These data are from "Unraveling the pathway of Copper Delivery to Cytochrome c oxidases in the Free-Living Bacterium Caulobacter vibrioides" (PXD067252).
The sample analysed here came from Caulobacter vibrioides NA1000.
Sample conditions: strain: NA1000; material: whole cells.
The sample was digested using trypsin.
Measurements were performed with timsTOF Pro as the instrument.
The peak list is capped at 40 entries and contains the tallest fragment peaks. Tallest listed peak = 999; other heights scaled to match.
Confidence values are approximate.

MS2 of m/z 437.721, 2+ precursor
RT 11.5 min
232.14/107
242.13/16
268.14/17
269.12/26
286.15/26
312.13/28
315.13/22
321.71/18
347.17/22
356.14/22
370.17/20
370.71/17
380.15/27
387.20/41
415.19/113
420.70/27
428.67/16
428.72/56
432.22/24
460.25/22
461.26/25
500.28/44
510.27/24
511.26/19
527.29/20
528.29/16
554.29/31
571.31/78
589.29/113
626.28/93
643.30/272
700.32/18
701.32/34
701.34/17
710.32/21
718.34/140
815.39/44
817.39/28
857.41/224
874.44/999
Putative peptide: REEIDGR (99%)
Modifications: none | Molecular formula: C34H59N13O14 | Theoretical neutral mass: 873.4304 Da | Intensity explained: 74% | Protein: Peptidase, M16 family (CCNA_03699, A0A0H3CC94) | Precursor neutral mass: 873.427 Da | Stretches of unproven order: none
Fragment ions:
y2: 232.14
b2-H2O: 268.14
b2-NH3: 269.12
b2: 286.15
y3: 347.17
a3: 387.20
b3: 415.19
p-H2O++: 428.72
y4: 460.25
b4-H2O: 510.27
b4-NH3: 511.26
b4: 528.29
y5: 589.29
b5-NH3: 626.28
b5: 643.30
b6: 700.32
y6-NH3: 701.32
y6: 718.34
p: 874.44